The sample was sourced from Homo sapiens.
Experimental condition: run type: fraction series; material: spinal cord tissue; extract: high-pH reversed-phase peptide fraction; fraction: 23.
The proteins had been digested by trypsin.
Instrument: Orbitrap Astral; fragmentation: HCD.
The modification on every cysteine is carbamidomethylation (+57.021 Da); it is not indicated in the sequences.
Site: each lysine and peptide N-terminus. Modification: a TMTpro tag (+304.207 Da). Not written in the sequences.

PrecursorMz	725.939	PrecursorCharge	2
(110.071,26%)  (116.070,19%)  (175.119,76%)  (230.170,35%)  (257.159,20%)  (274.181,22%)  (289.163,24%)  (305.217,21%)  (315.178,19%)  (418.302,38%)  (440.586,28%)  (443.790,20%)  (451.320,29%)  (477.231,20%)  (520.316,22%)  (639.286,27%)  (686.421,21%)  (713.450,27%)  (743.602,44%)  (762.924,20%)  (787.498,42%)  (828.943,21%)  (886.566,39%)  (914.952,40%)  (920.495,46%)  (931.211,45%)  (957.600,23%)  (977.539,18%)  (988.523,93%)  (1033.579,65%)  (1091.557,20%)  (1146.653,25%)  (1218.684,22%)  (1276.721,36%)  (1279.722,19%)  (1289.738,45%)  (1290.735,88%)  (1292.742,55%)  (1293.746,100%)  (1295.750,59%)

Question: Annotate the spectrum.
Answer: 175.119 = y1+, 257.159 = y2-NH3+, 418.302 = b1+, 787.498 = b6+, 886.566 = b7+, 920.495 = y10+, 957.600 = b8+, 1033.579 = y11+

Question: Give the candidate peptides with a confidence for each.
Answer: LLGAGAVAYGVR
How sure: 99%
Runners-up: none